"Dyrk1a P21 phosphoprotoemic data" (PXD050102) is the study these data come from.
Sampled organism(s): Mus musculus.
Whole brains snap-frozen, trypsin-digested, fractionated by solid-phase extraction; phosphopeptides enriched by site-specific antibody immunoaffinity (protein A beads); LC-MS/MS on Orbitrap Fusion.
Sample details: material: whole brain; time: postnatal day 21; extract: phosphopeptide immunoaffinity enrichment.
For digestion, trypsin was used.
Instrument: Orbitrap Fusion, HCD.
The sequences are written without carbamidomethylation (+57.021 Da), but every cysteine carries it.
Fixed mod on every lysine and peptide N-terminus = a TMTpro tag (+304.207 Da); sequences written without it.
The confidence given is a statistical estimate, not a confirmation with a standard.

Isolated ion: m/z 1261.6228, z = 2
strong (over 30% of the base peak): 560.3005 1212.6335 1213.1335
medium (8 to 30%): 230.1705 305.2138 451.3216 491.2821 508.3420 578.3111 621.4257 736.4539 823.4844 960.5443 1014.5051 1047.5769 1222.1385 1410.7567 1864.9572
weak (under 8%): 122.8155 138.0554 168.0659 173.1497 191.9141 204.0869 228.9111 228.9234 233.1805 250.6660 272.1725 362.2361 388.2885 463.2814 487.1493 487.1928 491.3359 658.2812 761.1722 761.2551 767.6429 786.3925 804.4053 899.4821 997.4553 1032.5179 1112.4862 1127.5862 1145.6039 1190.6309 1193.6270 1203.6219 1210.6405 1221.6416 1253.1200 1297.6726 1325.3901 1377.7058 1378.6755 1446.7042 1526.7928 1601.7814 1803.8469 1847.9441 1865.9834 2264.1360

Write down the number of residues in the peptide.
A total of 17 residues.

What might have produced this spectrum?
GES(ph)PELDLSYSHSDLGK 99%

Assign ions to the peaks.
y1 451.3216
y2 508.3420
y3 621.4257
y4 736.4539
y5 823.4844
y6 960.5443
y7 1047.5769
y8 1210.6405
y9 1297.6726
y10 1410.7567
y14 1864.9572
b1 362.2361
b2 491.2821
b3 658.2812
b6 997.4553
b7 1112.4862
y14-NH3 1847.9441
b3-H3PO4 560.3005
b5-H3PO4 786.3925
b6-H3PO4 899.4821
b7-H3PO4 1014.5051
b8-H3PO4 1127.5862
b12-H3PO4 1601.7814
b14-H3PO4 1803.8469
a2 463.2814
prec-H3PO4 2+ 1212.6335
whole tag 305.2138
prec-H3PO4 2+ iso1 1213.1335

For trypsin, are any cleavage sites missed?
No, none.

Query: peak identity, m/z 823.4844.
m/z 823.4844 represents y5, namely the last 5 residues (SDLGK), charge 1+.